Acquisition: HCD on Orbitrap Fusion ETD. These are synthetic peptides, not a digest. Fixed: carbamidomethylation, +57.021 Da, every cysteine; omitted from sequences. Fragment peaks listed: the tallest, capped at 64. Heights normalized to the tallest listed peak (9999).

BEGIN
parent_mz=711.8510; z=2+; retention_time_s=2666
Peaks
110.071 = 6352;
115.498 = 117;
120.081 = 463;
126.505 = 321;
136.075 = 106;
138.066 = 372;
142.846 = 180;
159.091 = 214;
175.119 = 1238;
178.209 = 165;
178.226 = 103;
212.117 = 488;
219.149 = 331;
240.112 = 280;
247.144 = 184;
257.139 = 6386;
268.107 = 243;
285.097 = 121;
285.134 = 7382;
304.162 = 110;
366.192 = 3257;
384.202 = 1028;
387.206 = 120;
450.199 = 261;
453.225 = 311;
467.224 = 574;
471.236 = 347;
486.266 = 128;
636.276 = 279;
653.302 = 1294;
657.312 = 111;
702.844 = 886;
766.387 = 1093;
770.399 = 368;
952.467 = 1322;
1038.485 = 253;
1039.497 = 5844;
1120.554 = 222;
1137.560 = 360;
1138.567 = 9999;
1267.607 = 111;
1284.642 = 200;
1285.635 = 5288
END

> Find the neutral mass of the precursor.
Applying (m/z − 1.00728) × 2 yields 1421.687 Da.

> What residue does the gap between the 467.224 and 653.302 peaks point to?
The residue mass of tryptophan (W) is 186.079, which matches the gap of 186.078.

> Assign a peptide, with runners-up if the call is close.
HFVSWLWYER, high, 99%

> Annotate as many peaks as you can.
110.071: imm H, 120.081: imm F, 136.075: imm Y, 159.091: imm W, 175.119: y1, 219.149: FV-CO internal, 247.144: FV internal, 257.139: a2, 285.134: b2, 304.162: y2, 366.192: b3-H2O, 384.202: b3, 387.206: SWL internal, 450.199: y3-NH3, 453.225: b4-H2O, 467.224: y3, 471.236: b4, 486.266: VSWL internal, 636.276: y4-NH3, 653.302: y4, 657.312: b5, 702.844: precursor-H2O^2+, 766.387: y5, 770.399: b6, 952.467: y6, 1039.497: y7, 1120.554: y8-H2O, 1138.567: y8, 1285.635: y9

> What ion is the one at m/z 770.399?
The peak at m/z 770.399 is b6: the first 6 residues (HFVSWL), charge 1+.